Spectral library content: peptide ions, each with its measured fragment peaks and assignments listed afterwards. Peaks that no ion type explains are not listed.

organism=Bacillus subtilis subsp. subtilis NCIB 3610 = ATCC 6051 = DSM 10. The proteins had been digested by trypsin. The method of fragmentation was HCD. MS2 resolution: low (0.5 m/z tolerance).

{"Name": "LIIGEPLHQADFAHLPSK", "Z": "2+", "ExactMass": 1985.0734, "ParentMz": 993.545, "mass": [227.15,234.09,313.19,331.17,397.16,444.25,445.29,498.30,581.22,626.07,731.29,880.84], "abundance": [0.260,0.207,0.067,1.000,0.068,0.199,0.079,0.051,0.063,0.087,0.189,0.218], "ann": ["b2","y2","y3-H2O","y3","b4","y4","y4 13C","a5","y5","y11^2","y13^2","y16^2"]}
Certainty: almost certain, 99%

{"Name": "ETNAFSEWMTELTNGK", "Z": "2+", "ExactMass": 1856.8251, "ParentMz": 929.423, "mass": [203.13,213.15,231.10,318.21,327.01,398.14,401.07,416.13,419.17,532.19,893.39,1079.40], "abundance": [0.521,0.464,0.682,0.462,1.000,0.933,0.512,0.649,0.860,0.544,0.492,0.607], "ann": ["a2","b2-H2O","b2","y3","b3-H2O","b4-H2O","y4-H2O","b4","y4","y5","y8","y9 or b9-NH3"]}
Certainty: almost certain, 99%